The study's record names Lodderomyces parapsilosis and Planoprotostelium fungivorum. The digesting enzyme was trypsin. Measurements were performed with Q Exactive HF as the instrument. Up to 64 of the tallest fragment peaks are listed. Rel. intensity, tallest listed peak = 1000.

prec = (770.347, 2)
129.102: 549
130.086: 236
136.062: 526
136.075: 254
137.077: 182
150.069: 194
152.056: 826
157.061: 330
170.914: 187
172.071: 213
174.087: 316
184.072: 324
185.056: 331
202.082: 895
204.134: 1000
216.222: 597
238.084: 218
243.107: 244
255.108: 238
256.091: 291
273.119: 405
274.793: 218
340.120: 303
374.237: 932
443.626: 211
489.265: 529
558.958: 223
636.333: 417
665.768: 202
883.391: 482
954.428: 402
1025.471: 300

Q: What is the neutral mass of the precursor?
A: 1538.679 Da, obtained as 2 × (m/z − 1.00728).

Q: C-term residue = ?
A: Lysine, written K.

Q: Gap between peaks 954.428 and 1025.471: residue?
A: Gap: 71.043 | Match: alanine (A) | Residue mass: 71.037

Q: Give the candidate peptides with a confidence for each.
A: NSANGAAAC(cam)SFDGIGK, 0.99

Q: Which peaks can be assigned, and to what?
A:
mz,ion
204.13,y2 +GK
374.24,y4 +GI
489.27,y5 +D
636.33,y6 +F
883.39,y8 +C(cam)S
954.43,y9 +A
1025.47,y10 +A
202.08,b2 +NS
273.12,b3 +A
129.10,y1-H2O
130.09,y1-NH3
184.07,b2-H2O
185.06,b2-NH3
255.11,b3-H2O
256.09,b3-NH3
174.09,a2
172.07,int. NG
243.11,int. ANG

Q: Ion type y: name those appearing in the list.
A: y2, y4, y5, y6, y8, y9 and y10.

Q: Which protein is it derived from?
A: glucan endo-1,3-beta-D-glucosidase (PROFUN_11813, A0A2P6MRH8, Planoprotostelium fungivorum), residues 399 to 414; the same sequence is also encoded elsewhere (other genes: 1).

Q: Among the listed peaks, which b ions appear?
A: b2 and b3.

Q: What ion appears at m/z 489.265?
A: That's y5 at m/z 489.265, in other words the last 5 residues (DGIGK), charge 1+.